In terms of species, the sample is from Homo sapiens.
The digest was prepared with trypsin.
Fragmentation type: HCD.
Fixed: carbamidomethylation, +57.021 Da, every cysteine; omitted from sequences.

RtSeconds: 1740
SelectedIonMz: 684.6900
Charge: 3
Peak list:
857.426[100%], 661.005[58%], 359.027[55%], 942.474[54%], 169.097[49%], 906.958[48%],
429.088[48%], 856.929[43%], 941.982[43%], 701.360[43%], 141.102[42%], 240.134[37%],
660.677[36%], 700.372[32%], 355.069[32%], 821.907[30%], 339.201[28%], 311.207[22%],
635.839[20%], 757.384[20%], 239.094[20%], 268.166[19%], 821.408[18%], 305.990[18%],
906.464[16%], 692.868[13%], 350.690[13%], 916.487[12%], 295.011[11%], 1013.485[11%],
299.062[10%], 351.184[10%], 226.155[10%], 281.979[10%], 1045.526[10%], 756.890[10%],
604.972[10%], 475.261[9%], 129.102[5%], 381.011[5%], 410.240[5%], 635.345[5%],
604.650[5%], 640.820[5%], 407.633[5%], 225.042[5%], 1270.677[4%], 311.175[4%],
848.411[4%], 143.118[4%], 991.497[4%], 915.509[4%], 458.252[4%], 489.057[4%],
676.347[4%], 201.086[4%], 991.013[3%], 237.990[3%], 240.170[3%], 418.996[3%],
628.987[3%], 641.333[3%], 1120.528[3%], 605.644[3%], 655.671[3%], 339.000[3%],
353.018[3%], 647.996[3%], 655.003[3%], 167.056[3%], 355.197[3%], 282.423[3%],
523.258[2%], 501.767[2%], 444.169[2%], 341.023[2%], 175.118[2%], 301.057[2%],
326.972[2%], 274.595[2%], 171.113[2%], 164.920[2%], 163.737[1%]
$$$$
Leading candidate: APAVAEENPKESKPQ(deam)AGTAR
Reliability: 90%
Runners-up: -
Molecular formula: C86H142N26O32
Bond coverage: 13 of 19
Protein: Insulin-like growth factor-binding protein 6 (IGFBP6, P24592)
Organism: Homo sapiens
Observed mass: 2051.048 Da
Explained peaks: 141.102 [a2]; 143.118 [internal AV-CO]; 169.097 [b2]; 171.113 [internal AV]; 175.118 [y1]; 201.086 [internal AE]; 226.155 [internal PK]; 240.134 [b3]; 268.166 [internal PAV]; 311.207 [a4]; 339.201 [b4]; 351.184 [y7²⁺]; 355.197 [internal PKE]; 410.240 [b5]; 444.169 [internal AEEN]; 475.261 [y5]; 523.258 [y10²⁺]; 604.972 [y17³⁺]; 635.839 [y12²⁺]; 661.005 [y19³⁺]; 676.347 [b13²⁺]; 692.868 [y13²⁺]; 701.360 [y7]; 757.384 [y14²⁺]; 821.907 [y15²⁺]; 848.411 [y16-H2O²⁺]; 857.426 [y16²⁺]; 906.958 [y17²⁺]; 916.487 [y9]; 942.474 [y18²⁺]; 991.013 [y19²⁺]; 1045.526 [y10]; 1270.677 [y12]